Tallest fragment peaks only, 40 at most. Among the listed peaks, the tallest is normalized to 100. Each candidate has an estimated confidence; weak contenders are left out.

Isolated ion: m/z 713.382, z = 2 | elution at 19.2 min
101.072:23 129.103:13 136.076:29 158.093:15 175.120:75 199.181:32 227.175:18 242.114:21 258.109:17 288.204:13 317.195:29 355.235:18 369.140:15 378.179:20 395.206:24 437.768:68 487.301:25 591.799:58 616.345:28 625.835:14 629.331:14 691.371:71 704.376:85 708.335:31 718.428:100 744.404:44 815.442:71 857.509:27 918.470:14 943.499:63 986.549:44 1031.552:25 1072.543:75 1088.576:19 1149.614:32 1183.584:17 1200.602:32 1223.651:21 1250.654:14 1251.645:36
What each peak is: 175.120 is y1 | 395.206 is y3 | 718.428 is y6 | 437.768 is y7++ | 708.335 is b6 | 918.470 is b8 | 1031.552 is b9 | 1088.576 is b10 | 1251.645 is b11 | 158.093 is y1-NH3 | 378.179 is y3-NH3 | 857.509 is y7-NH3 | 986.549 is y8-NH3 | 1149.614 is y9-NH3 | 1250.654 is y10-NH3 | 625.835 is y10-NH3++ | 242.114 is b3-H2O | 1223.651 is a11 | 704.376 is prec-H2O++ | 136.076 is imm Y
Interpretation: GTTYERPIIGYR
Confidence: 0.99
Elemental formula: C64H100N18O19
Calculated mass: 1424.7412 Da
Matched intensity: 51%
Cleavages seen: 6 of 11
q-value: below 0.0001
Taxon: Nitratidesulfovibrio vulgaris
Neutral mass: 1424.749 Da
Residues whose order the peaks leave open: G1-E5, P7-I8
Apparently also in the isolation window: LLQEQAQEAVAAR (2+, m/z 713.89): 227.175 is b2 | 317.195 is y3 | 355.235 is b3 | 487.301 is y5 | 616.345 is y6 | 744.404 is y7 | 815.442 is y8 | 943.499 is y9 | 1072.543 is y10 | 1200.602 is y11

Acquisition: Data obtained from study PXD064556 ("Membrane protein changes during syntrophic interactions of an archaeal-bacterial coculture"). Species in the dataset: Nitratidesulfovibrio vulgaris str. Hildenborough and Methanococcus maripaludis S2. Conditions of this sample: material: whole cells; medium: CCMA medium, anaerobic, 37 °C; time: stationary phase. The proteins underwent trypsin digestion. Spectra were acquired by HCD fragmentation; the instrument was Orbitrap Exploris 480.